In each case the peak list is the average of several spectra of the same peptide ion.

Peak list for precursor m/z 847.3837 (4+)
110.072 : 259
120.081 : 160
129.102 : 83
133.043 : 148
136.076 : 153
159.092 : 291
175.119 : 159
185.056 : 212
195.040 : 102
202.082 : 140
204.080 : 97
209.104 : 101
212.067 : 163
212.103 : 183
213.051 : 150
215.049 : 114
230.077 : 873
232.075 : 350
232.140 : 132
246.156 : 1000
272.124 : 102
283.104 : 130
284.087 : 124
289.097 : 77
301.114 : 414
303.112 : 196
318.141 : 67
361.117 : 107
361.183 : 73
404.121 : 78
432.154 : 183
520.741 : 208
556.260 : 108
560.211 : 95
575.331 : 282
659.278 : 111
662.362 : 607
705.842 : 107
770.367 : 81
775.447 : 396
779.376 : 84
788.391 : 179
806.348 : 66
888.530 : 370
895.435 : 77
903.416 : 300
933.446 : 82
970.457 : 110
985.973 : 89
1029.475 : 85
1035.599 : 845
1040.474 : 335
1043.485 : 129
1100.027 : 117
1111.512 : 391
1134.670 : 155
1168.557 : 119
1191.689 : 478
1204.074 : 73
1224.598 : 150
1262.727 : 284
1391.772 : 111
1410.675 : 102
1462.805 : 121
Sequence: DNAC(+57.02)QDYLAHLDGFNIEWLAHDEQAVDAR (99%)
Molecular formula: C146H212N42O50S
Calculated monoisotopic mass: 3385.5058 Da
Matched intensity: 58%
Bonds covered: 18 of 28
Taxon: Escherichia coli
Matched peaks: 110.072 is immonium H, 120.081 is immonium F, 133.043 is immonium C(cam), 136.076 is immonium Y, 159.092 is immonium W, 175.119 is y1, 202.082 is a2, 204.080 is internal AC(+57.02)-CO, 209.104 is internal AH, 212.067 is b2-H2O, 213.051 is b2-NH3, 230.077 is b2, 232.075 is internal AC(+57.02), 246.156 is y2, 283.104 is b3-H2O, 284.087 is b3-NH3, 289.097 is internal C(+57.02)Q, 301.114 is b3, 361.183 is y3, 404.121 is internal C(+57.02)QD, 520.741 is y9(2+), 556.260 is y10(2+), 705.842 is y12(2+), 770.367 is y13(2+), 779.376 is y20(3+), 788.391 is y7, 903.416 is y8, 933.446 is y24(3+), 985.973 is y17(2+), 1029.475 is y26(3+), 1040.474 is y9, 1043.485 is y18(2+), 1100.027 is y19(2+), 1111.512 is y10, 1168.557 is y20(2+), 1204.074 is y21(2+), 1224.598 is y11, 1410.675 is y12

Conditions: The analysed material came from Escherichia coli. Fragmentation used: HCD.